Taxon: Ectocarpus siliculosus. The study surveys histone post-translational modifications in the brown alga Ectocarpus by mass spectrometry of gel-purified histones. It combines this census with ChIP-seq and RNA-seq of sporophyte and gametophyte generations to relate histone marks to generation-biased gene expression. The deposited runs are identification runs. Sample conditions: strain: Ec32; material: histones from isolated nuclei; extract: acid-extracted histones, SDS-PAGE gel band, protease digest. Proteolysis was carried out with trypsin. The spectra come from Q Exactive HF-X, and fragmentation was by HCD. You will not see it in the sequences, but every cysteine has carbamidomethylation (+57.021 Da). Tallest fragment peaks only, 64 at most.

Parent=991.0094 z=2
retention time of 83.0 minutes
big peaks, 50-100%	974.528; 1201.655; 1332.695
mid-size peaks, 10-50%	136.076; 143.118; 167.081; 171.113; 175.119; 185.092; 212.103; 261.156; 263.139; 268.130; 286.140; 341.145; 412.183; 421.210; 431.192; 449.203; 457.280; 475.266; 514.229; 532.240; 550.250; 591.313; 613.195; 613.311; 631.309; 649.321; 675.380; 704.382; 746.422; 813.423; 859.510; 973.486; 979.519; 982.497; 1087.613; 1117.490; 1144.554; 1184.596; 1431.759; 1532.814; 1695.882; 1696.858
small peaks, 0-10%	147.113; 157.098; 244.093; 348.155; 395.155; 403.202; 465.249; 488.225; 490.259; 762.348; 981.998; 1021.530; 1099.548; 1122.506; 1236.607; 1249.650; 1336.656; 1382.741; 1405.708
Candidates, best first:
1. PSTYTVMNLDLASLNSVR, very strong
Precursor error: +2.8 ppm
Intensity explained: 67%
Protein: protochlorophyllide reductase (POR, D8LBZ8)
Residues: 138-155
Organism: Ectocarpus siliculosus
Precursor neutral mass: 1980.004 Da
Order taken from the database: P1-S2, S13-L14, N15-V17
Ions assigned: 1332.695 is y12; 1201.655 is y11; 974.528 is y9; 1431.759 is y13; 1532.814 is y14; 268.130 is b3-H2O; 532.240 is b5-H2O; 1087.613 is y10; 859.510 is y8; 675.380 is y6; 175.119 is y1; 746.422 is y7; 631.309 is b6-H2O; 286.140 is b3; 136.076 is Imm-Y; 649.321 is b6; 550.250 is b5; 185.092 is b2; 449.203 is b4; 167.081 is b2-H2O; 421.210 is a4; 982.497 is p-NH3 2+; 475.266 is y4; 1695.882 is y15; 431.192 is b4-H2O; 981.998 is p-H2O 2+; 762.348 is b7-H2O; 157.098 is a2; 1122.506 is b10